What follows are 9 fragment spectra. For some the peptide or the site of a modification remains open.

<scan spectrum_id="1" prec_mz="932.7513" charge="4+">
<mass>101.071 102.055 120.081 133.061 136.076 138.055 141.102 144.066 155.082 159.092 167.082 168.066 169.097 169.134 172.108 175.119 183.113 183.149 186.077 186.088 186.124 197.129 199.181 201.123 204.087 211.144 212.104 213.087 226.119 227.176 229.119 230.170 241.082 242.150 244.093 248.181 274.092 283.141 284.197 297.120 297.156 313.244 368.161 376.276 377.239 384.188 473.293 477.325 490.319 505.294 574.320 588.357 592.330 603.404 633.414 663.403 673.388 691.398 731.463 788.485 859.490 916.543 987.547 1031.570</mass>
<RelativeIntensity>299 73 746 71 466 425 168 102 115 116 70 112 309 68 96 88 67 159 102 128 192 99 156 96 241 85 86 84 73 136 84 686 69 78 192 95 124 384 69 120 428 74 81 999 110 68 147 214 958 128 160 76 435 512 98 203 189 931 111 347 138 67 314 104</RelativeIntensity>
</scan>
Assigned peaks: none
Best match: unknown

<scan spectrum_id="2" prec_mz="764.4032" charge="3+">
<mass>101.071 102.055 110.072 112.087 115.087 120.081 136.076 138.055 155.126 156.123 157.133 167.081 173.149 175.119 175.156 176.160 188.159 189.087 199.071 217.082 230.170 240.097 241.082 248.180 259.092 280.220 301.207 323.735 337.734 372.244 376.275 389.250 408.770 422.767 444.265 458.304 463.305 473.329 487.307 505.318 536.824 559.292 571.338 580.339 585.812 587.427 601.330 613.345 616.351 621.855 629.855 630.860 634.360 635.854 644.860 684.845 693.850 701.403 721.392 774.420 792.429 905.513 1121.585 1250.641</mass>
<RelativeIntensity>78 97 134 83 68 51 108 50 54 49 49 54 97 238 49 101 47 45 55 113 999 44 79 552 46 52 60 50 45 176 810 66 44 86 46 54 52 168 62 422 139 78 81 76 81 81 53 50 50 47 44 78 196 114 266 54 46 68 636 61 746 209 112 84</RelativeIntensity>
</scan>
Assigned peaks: 102.055 = imm. E, 189.087 = int. ES-CO, 199.071 = int. ES-H2O, 217.082 = int. ES, 230.170 = whole tag, 241.082 = int. EE-H2O, 259.092 = int. EE, 337.734 = b2 2+, 372.244 = b3-H3PO4 2+, 376.275 = y1, 422.767 = b4-H3PO4 2+, 487.307 = y2-H2O, 505.318 = y2, 536.824 = b6-H3PO4 2+, 580.339 = b7-H3PO4 2+, 585.812 = b6 2+, 587.427 = b1, 616.351 = y3-H2O, 634.360 = y3, 644.860 = b8-H3PO4 2+, 684.845 = b8-H2O 2+, 693.850 = b8 2+, 701.403 = b9-H3PO4 2+, 721.392 = y4, 774.420 = y5-H2O, 792.429 = y5, 905.513 = y6, 1121.585 = y8, 1250.641 = y9
Best match: (tmt)-K(tmt)SS(ph)TVESEIASEEK(tmt)
Probability correct: 90%
Also possible: (tmt)-K(tmt)S(ph)STVESEIASEEK(tmt) (5%)
Precursor error: -1.6 ppm
Protein match: Zinc finger and BTB domain-containing protein 1 (ZBTB1, Q9Y2K1)

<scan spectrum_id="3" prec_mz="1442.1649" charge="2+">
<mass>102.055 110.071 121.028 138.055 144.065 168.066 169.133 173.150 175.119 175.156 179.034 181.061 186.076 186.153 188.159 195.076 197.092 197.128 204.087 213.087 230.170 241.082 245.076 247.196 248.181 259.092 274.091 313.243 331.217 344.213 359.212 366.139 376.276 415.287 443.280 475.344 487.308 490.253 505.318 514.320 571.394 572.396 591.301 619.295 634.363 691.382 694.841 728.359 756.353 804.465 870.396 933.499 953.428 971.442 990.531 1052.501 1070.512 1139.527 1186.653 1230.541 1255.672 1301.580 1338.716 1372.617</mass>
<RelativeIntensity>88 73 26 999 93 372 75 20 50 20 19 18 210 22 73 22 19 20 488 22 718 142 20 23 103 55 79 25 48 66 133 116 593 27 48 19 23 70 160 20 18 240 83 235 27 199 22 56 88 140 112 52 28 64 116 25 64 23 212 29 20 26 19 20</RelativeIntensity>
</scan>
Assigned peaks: 102.055 = imm. E, 110.071 = imm. H, 230.170 = whole tag, 331.217 = a1, 359.212 = b1, 376.276 = y1, 487.308 = y2-H2O, 490.253 = b2, 505.318 = y2, 591.301 = a3, 619.295 = b3, 634.363 = y3, 691.382 = y4, 728.359 = a4, 756.353 = b4, 804.465 = y5, 870.396 = b5, 933.499 = y6, 953.428 = b6-H2O, 971.442 = b6, 990.531 = y7, 1052.501 = b7-H2O, 1070.512 = b7, 1186.653 = y9, 1230.541 = b8, 1255.672 = y10-H3PO4, 1301.580 = b9, 1372.617 = b10
Best match: (tmt)-EMEHNTVC(cam)AAGTS(ph)PVGEIGEEK(tmt)
Probability correct: 90%
Also possible: (tmt)-EMEHNTVC(cam)AAGT(ph)SPVGEIGEEK(tmt) (5%)
Precursor error: -2.8 ppm
Protein match: Protein SON (SON, P18583)

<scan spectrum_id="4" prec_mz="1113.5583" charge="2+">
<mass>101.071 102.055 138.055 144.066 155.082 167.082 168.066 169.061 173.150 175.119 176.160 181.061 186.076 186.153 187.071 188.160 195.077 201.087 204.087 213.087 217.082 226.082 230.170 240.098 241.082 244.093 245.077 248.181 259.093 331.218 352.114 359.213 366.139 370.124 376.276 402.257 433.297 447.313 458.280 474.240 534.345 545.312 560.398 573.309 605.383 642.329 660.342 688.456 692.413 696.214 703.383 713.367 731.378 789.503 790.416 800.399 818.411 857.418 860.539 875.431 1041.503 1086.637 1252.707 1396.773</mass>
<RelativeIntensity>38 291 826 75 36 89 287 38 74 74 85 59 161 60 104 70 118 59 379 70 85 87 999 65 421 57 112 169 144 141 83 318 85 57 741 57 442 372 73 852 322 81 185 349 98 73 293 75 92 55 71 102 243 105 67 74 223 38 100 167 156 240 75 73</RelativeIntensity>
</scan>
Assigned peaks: 101.071 = imm. Q, 102.055 = imm. E, 155.082 = int. GP, 201.087 = int. EA, 230.170 = whole tag, 331.218 = a1, 359.213 = b1, 376.276 = y1, 447.313 = y2, 474.240 = b2, 545.312 = a3, 560.398 = y3, 573.309 = b3, 642.329 = b4-H2O, 660.342 = b4, 688.456 = y4, 703.383 = a5, 713.367 = b5-H2O, 731.378 = b5, 789.503 = y5, 790.416 = a6, 800.399 = b6-H2O, 818.411 = b6, 857.418 = b7-H2O, 860.539 = y6, 875.431 = b7, 1041.503 = b9-H3PO4, 1086.637 = y8, 1252.707 = y10-H3PO4, 1396.773 = y12-H3PO4
Best match: (tmt)-EDVSASGPS(ph)PEATQLAK(tmt) selected as M+1
Probability correct: 99%
Also possible: none
Protein match: Msx2-interacting protein (SPEN, Q96T58)

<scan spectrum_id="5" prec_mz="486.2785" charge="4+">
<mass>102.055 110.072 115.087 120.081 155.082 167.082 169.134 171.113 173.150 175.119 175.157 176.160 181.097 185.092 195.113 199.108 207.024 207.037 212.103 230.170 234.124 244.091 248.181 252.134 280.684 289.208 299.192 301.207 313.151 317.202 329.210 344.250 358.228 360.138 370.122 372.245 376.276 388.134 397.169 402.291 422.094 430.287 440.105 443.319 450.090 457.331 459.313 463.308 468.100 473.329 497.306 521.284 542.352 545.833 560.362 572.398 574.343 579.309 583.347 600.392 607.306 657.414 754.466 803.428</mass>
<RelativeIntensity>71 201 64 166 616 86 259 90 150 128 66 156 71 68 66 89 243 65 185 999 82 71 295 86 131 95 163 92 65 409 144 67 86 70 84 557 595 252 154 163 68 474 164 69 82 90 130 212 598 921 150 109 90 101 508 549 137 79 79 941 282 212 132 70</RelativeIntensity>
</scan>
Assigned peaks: 230.170 = whole tag, 252.134 = int. PGP, 280.684 = y3 2+, 289.208 = a1, 317.202 = b1, 376.276 = y1, 402.291 = a2, 430.287 = b2, 459.313 = a3, 473.329 = y2, 497.306 = y7-H3PO4 2+, 542.352 = y3-H2O, 545.833 = y8-H3PO4 2+, 560.362 = y3, 572.398 = a4, 574.343 = y9-H3PO4 2+, 600.392 = b4, 754.466 = b6
Best match: (tmt)-SLGLPGPPT(ph)PRSPK(tmt)
Probability correct: 65%
Also possible: (tmt)-SLGLPGPPTPRS(ph)PK(tmt) (30%)
Protein match: Endonuclease V (ENDOV, Q8N8Q3)

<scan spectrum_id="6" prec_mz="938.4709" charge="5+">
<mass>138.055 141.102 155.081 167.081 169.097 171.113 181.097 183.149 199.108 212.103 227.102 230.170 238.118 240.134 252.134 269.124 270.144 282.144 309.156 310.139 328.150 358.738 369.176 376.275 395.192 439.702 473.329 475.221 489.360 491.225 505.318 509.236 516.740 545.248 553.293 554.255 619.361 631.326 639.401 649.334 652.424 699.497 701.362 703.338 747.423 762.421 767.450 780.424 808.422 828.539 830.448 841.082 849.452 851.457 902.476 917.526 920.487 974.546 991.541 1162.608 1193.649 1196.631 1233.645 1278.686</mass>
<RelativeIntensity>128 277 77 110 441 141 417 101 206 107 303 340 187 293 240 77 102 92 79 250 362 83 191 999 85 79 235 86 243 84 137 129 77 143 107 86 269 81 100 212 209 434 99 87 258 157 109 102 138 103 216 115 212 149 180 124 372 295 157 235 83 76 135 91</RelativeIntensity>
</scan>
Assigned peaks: none
Best match: unassigned

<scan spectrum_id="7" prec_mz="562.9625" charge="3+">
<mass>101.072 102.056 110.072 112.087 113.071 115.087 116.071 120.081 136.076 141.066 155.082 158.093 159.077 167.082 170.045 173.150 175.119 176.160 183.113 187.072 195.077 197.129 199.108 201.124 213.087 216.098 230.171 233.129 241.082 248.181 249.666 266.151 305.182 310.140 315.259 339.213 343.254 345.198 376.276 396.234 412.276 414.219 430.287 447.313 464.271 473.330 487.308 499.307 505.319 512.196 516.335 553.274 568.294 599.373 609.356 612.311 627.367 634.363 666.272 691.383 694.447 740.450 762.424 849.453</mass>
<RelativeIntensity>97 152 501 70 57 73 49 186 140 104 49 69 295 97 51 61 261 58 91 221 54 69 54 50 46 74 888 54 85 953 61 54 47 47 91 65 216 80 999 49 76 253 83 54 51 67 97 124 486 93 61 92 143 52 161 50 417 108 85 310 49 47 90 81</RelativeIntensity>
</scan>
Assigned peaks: 101.072 = imm. Q, 102.056 = imm. E, 216.098 = int. SAG, 230.171 = whole tag, 315.259 = a1, 343.254 = b1, 376.276 = y1, 412.276 = b2-H2O, 430.287 = b2, 487.308 = y2-H2O, 499.307 = b3-H3PO4, 505.319 = y2, 627.367 = b4-H3PO4, 634.363 = y3, 691.383 = y4, 740.450 = b5-H3PO4, 762.424 = y5, 849.453 = y6
Best match: (tmt)-LSS(ph)QISAGEEK(tmt)
Probability correct: 90%
Also possible: (tmt)-LS(ph)SQISAGEEK(tmt) (5%)
Precursor error: +0.8 ppm
Protein match: Protein LYRIC (MTDH, Q86UE4)

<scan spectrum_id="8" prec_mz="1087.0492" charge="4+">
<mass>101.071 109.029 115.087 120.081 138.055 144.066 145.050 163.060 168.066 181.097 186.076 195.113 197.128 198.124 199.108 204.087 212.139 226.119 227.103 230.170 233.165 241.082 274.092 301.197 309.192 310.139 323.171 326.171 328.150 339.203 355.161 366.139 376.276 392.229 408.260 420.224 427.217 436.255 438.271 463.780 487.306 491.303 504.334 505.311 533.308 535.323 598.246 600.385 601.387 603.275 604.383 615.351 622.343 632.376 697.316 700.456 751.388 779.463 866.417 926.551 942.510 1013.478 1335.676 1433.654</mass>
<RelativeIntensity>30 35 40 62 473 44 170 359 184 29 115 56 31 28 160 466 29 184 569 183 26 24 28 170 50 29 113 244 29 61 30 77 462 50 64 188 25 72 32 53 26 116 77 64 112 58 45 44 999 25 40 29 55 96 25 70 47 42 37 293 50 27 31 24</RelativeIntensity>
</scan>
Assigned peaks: none
Best match: none found

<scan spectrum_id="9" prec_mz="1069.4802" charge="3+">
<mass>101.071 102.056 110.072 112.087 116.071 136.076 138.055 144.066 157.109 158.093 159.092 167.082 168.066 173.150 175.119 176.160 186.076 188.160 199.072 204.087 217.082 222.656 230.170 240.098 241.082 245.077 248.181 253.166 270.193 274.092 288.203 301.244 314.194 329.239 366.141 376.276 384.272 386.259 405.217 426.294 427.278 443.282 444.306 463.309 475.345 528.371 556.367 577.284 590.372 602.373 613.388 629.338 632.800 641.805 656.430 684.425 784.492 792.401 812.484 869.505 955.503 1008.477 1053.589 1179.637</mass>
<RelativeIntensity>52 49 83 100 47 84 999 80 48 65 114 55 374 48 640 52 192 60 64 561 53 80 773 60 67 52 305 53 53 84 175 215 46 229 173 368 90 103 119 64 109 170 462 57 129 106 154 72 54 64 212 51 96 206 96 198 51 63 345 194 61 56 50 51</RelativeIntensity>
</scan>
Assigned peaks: none
Best match: no reliable match

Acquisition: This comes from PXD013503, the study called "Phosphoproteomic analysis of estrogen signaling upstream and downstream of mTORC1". Derived from Homo sapiens. The study examines how estrogen signaling in breast cancer cells acts upstream and downstream of mTORC1 by comparing phosphoproteomes of cells treated with estrogen alone or with estrogen plus the mTOR inhibitor rapamycin. The samples were TMT-labelled and pooled, and each run holds all conditions mixed. Acquired on Q Exactive.